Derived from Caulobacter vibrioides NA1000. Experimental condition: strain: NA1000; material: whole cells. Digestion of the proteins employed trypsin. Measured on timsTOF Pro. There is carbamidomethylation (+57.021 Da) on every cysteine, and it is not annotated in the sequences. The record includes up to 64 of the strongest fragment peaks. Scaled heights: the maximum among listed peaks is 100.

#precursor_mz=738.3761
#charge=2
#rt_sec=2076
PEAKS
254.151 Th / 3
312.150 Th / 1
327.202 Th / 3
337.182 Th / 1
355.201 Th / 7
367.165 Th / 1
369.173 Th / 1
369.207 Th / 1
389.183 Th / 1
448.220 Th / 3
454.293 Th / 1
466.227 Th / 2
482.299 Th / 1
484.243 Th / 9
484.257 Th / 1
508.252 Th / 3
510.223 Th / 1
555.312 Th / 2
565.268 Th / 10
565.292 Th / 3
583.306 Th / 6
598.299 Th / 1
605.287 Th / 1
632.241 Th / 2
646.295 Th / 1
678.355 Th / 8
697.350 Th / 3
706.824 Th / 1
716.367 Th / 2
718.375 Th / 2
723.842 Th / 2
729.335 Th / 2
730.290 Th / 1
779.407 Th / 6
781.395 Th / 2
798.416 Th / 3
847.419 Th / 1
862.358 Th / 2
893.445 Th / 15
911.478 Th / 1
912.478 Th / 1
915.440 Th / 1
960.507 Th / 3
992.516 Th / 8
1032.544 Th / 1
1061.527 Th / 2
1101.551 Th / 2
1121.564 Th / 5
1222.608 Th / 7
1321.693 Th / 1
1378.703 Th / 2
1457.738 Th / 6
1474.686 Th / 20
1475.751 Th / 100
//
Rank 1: PGVTEVNTIGGFER 99%
Mods: none; Formula: C64H102N18O22; Calculated monoisotopic mass: 1474.7416 Da; Mass error: -2.7 ppm; Bonds covered: 10 of 13; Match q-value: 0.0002; Protein match: Cobalt-zinc-cadmium resistance protein czcA (CCNA_02473, A0A0H3CC70); Organism: Caulobacter vibrioides; Measured neutral mass: 1474.738 Da; Peptide ends: one end was not made by the enzyme; Order not fixed by the main ion series: G11-R14
Peaks accounted for: 254.15: b3 | 327.20: a4 | 337.18: b4-H2O | 355.20: b4 | 466.23: b5-H2O | 484.24: b5 | 508.25: y4 | 555.31: a6 | 565.27: y5 | 565.29: b6-H2O | 583.31: b6 | 678.36: y6 | 697.35: b7 | 779.41: y7 | 893.45: y8 | 911.48: b9 | 912.48: b9 M+1 | 992.52: y9 | 1121.56: y10 | 1222.61: y11 | 1321.69: y12 | 1378.70: y13 | 1475.75: prec